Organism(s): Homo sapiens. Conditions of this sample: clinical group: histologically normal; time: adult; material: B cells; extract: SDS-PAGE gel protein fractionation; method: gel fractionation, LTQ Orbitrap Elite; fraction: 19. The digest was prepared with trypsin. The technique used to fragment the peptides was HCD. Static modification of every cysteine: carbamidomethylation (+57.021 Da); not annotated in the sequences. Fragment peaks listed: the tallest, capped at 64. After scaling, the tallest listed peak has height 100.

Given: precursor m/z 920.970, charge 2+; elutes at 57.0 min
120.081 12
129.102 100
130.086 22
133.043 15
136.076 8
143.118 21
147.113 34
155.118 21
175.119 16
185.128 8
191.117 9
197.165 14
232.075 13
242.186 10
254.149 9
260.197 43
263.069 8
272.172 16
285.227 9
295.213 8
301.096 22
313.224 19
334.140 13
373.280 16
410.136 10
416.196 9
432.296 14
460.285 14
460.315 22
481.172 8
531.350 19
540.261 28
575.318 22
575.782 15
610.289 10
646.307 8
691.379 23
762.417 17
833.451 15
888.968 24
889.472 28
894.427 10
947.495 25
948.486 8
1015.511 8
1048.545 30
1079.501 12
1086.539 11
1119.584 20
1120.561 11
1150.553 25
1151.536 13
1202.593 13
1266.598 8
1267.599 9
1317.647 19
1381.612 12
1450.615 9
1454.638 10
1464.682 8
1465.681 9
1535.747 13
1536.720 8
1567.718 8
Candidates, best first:
- KLAFDM[Oxidation]ATNAACASLLK | very strong
Calculated monoisotopic mass: 1839.9223 Da | Backbone bonds with an ion: 15 of 16 | Protein: Osteoclast-stimulating factor 1 (OSTF1, Q92882) | Taxon: Homo sapiens | Residues whose order the peaks leave open: K1-L2
Fragment assignments:
120.081 12 imm(F)
129.102 100 y1-H2O
130.086 22 y1-NH3
133.043 15 imm(C(cam))
136.076 8 none
143.118 21 none
147.113 34 y1
155.118 21 none
175.119 16 none
185.128 8 int. LA
191.117 9 none
197.165 14 none
232.075 13 int. AC
242.186 10 b2
254.149 9 none
260.197 43 y2
263.069 8 int. DM[Oxidation]
272.172 16 none
285.227 9 a3
295.213 8 b3-H2O
301.096 22 none
313.224 19 b3
334.140 13 int. AFD
373.280 16 y3
410.136 10 int. FDM[Oxidation]
416.196 9 none
432.296 14 a4
460.285 14 b4
460.315 22 y4
481.172 8 int. AFDM[Oxidation]
531.350 19 y5
540.261 28 b10^2+
575.318 22 b5
575.782 15 b11^2+
610.289 10 none
646.307 8 none
691.379 23 y6
762.417 17 y7
833.451 15 y8
888.968 24 precursor-CH4SO^2+
889.472 28 precursor-CH4SO^2+ 13C
894.427 10 b8
947.495 25 y9
948.486 8 none
1015.511 8 none
1048.545 30 y10
1079.501 12 none
1086.539 11 none
1119.584 20 y11
1120.561 11 none
1150.553 25 b11
1151.536 13 none
1202.593 13 none
1266.598 8 none
1267.599 9 none
1317.647 19 y13-CH4SO
1381.612 12 b13
1450.615 9 none
1454.638 10 none
1464.682 8 none
1465.681 9 none
1535.747 13 y15-CH4SO
1536.720 8 none
1567.718 8 none